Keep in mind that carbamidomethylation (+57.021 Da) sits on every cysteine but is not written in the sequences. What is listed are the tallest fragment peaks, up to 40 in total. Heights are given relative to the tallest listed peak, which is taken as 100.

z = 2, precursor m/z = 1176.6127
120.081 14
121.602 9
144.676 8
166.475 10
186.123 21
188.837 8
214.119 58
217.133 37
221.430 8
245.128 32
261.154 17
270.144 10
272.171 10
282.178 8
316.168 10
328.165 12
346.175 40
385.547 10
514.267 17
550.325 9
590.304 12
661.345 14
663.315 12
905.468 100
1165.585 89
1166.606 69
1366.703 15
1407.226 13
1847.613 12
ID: NVEPFTSVLSLPYPFASEINK (prob. 90%)
Modifications: none
Matched intensity: 67%
Species: Homo sapiens
Observed mass: 2351.211 Da
Order taken from the database: N1-V2, E3-L11, P12-Y13, P14-F15, S17-I19, N20-K21
Peak identities:
120.081  imm(F)
186.123  a2
214.119  b2
217.133  int(PF-CO)
245.128  int(PF)
261.154  y2
328.165  int(PFT-H2O)
346.175  int(PFT)
590.304  y5
661.345  y6
663.315  int(PYPFAS)
905.468  y8
1165.585  y10

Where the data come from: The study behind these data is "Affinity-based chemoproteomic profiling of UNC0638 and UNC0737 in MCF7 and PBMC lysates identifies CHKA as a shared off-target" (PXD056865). Species: Homo sapiens. Sample conditions: strain: MCF7; material: whole cell lysate; extract: affinity pull-down on immobilised UNC0965 (biotinylated UNC0638). Proteins were subjected to digestion with trypsin. The measurements were made on Q Exactive. Multiply charged fragments may be listed at their singly charged m/z, since the data were charge-deconvoluted.